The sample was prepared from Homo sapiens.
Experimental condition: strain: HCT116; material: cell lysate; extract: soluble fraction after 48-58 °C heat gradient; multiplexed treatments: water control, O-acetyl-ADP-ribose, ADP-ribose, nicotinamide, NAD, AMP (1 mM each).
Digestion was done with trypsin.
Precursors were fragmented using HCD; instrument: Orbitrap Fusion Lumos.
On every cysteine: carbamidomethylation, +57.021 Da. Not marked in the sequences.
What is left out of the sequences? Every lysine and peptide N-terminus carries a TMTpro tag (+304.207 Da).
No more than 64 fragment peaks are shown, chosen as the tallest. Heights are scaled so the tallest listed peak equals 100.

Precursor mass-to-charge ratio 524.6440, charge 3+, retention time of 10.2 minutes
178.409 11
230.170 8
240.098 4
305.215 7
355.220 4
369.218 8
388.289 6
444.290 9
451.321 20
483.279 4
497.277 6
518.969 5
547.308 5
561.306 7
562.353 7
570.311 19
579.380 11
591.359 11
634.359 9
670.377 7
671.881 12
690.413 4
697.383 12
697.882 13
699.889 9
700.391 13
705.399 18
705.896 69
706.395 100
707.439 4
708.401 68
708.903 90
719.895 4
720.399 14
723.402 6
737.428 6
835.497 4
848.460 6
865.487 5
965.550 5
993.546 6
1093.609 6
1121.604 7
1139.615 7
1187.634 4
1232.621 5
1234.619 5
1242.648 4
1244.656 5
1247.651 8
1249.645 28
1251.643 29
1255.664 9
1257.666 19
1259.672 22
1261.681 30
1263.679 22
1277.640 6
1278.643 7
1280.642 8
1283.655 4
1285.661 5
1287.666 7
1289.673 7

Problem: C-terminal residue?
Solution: K, that is, lysine.

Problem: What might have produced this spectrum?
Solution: RFEQQQK
Assignment confidence: 98%
Other contenders: none in contention

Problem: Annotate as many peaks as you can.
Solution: y1 at 451.32, b3-17 at 720.40, y2 at 579.38, b2-17 at 591.36, b3^2+ at 369.22, b6 at 1121.60, b6^2+ at 561.31, tag ion at 305.22, y2-17 at 562.35, b5 at 993.55, b3 at 737.43, b4-17 at 848.46, b5^2+ at 497.28, a6 at 1093.61, p-17^3+ at 518.97, b4 at 865.49, y6-18^2+ at 547.31, a5 at 965.55, y3-17 at 690.41, y4 at 835.50, y3 at 707.44